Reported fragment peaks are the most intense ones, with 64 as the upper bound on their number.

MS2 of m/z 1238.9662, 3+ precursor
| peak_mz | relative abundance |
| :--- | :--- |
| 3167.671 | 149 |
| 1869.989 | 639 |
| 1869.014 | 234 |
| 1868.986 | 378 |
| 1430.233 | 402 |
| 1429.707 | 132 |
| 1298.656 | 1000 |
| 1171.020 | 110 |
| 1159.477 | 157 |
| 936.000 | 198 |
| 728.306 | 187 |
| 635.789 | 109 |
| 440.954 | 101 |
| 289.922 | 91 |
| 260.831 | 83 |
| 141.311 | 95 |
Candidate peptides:
1. GSITSVQAIYVPADDLTDPAPATTFAHLDATTVLSR (60%)
Precursor neutral mass: 3713.877 Da
Peak annotations:
y18+ 1868.986
y25++ 1298.656
y27++ 1429.707
y18+ isotope 1869.989

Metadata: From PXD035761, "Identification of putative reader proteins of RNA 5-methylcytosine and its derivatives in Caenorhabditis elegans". Species of origin: Caenorhabditis elegans. Sample conditions: material: whole worm lysate, RNA bait pulldown; time: gravid adult; medium: NGM plates with E. coli HB101. The digestion used trypsin. Instrument: Q Exactive. Peaks come from MaxQuant's processed lists, in which most multiply charged fragments are given as 1+.